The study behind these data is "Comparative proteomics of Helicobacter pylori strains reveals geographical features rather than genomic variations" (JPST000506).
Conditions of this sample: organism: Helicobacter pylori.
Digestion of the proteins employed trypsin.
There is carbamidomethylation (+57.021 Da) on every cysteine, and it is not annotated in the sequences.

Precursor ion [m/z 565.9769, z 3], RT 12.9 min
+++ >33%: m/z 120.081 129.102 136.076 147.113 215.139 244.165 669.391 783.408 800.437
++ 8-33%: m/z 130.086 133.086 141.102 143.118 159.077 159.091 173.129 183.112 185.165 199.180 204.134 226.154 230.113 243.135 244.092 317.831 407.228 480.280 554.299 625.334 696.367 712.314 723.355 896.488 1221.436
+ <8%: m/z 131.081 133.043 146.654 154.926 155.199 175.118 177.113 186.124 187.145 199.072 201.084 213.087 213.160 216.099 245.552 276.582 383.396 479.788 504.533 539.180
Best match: KIAEGIGMISAAFYPK
Match probability: 99%
Formula: C79H126N18O21S
Precursor error: +1.4 ppm
Bond coverage: 9 of 15
Organism: Helicobacter pylori
What each peak is: 147.113 y1, 244.165 y2, 407.228 y3, 554.299 y4, 625.334 y5, 696.367 y6, 783.408 y7, 896.488 y8, 669.391 b7, 800.437 b8, 129.102 y1-H2O, 130.086 y1-NH3, 226.154 y2-H2O, 131.081 internal SA-CO, 159.077 internal SA, 230.113 internal SAA, 120.081 imm(F), 136.076 imm(Y)